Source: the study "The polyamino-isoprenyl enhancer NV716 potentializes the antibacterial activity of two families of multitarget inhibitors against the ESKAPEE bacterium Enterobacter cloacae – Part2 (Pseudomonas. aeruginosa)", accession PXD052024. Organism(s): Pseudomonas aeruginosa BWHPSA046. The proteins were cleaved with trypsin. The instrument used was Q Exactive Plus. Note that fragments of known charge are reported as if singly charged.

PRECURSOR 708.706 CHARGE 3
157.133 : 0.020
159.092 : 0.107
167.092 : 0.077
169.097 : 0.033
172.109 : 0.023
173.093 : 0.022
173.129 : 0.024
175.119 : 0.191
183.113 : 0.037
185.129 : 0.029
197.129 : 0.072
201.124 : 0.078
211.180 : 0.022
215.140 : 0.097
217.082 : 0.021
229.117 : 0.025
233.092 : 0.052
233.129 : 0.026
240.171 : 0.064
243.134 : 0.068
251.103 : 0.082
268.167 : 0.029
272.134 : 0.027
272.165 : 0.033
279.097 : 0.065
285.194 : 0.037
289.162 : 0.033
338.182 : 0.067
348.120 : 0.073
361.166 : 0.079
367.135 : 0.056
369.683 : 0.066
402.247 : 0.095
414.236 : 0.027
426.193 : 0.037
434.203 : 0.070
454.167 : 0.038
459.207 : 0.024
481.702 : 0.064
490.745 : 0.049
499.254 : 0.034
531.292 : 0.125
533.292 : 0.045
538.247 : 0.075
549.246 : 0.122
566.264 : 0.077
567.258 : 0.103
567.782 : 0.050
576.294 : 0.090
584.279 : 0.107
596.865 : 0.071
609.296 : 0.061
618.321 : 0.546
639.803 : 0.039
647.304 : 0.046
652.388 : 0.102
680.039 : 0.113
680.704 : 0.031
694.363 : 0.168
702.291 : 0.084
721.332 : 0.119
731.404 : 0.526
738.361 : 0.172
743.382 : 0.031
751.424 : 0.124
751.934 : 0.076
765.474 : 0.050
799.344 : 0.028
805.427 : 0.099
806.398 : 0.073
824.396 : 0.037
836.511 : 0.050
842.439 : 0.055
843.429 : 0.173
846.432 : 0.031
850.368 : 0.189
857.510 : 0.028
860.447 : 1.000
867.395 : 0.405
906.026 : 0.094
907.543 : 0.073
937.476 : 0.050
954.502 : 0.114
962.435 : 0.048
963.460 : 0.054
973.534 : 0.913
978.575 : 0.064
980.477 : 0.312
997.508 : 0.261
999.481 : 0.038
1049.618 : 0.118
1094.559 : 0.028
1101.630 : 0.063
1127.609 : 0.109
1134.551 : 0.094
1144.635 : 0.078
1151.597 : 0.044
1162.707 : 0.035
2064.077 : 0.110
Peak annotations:
y1: 175.119
y6: 652.388
b7: 702.291
y7: 765.474
b8: 799.344
y8: 836.511
y9: 907.543
y10: 978.575
y20-NH3++: 997.508
y11: 1049.618
y12: 1162.707
First choice: IC(+57.02)GADANPYLAAAALLAGVHR
Reliability: 0.90
Other possibilities: nothing close
Modified residues: carbamidomethylation on C2
Monoisotopic mass: 2123.0946 Da
Matched intensity: 10%
Bond coverage: 10 of 20
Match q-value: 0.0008
Observed mass: 2123.096 Da
Order not fixed by the main ion series: I1-N7, L16-H20